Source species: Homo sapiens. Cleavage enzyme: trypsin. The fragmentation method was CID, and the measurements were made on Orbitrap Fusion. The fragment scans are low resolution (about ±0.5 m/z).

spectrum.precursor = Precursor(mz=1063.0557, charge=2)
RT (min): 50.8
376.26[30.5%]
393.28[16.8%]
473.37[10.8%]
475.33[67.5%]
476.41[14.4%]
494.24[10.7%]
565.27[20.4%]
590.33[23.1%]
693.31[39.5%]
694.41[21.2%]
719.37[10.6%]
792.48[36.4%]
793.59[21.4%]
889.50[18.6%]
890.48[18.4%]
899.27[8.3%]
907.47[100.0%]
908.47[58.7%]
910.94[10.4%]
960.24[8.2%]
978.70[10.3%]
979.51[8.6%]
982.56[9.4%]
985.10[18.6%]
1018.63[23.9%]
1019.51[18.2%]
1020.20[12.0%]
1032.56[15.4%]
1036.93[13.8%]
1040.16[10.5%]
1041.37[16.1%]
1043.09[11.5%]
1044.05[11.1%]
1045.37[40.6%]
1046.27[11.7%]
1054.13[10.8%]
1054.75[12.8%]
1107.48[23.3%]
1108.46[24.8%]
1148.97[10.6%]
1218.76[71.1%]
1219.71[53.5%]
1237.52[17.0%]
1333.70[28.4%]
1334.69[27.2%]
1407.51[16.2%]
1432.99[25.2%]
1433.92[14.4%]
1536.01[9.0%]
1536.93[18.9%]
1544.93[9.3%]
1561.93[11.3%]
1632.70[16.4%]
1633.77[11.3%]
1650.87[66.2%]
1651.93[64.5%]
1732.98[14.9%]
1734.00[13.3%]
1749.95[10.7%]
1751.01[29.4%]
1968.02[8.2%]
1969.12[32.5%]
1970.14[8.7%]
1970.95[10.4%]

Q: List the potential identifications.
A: {"[+229.1629]-YTAQVDAEEK[+42.0106]EDVK[+229.1629]": 0.99}

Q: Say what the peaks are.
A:
* 376.26 = y1
* 393.28 = b1
* 475.33 = y2
* 476.41 = y2 iso1
* 494.24 = b2
* 565.27 = b3
* 590.33 = y3
* 693.31 = b4
* 694.41 = b4 iso1
* 719.37 = y4
* 792.48 = b5
* 793.59 = b5 iso1
* 889.50 = y5 or b6-H2O
* 907.47 = b6
* 908.47 = b6 iso1
* 1018.63 = y6
* 1019.51 = y6 iso1
* 1054.13 = p-H2O^2
* 1107.48 = b8
* 1218.76 = y8
* 1219.71 = y8 iso1
* 1333.70 = y9
* 1334.69 = y9 iso1
* 1632.70 = b12-H2O
* 1650.87 = b12
* 1651.93 = b12 iso1
* 1732.98 = y13
* 1734.00 = y13 iso1
* 1749.95 = b13

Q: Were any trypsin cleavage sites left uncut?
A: None.

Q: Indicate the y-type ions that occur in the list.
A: y1, y2, y3, y4, y6, y8, y9 and y13.

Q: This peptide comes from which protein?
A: ATP synthase peripheral stalk subunit d, mitochondrial (ATP5PD, O75947), residues 86 to 99.

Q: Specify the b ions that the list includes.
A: b1, b2, b3, b4, b5, b6, b8, b12 and b13.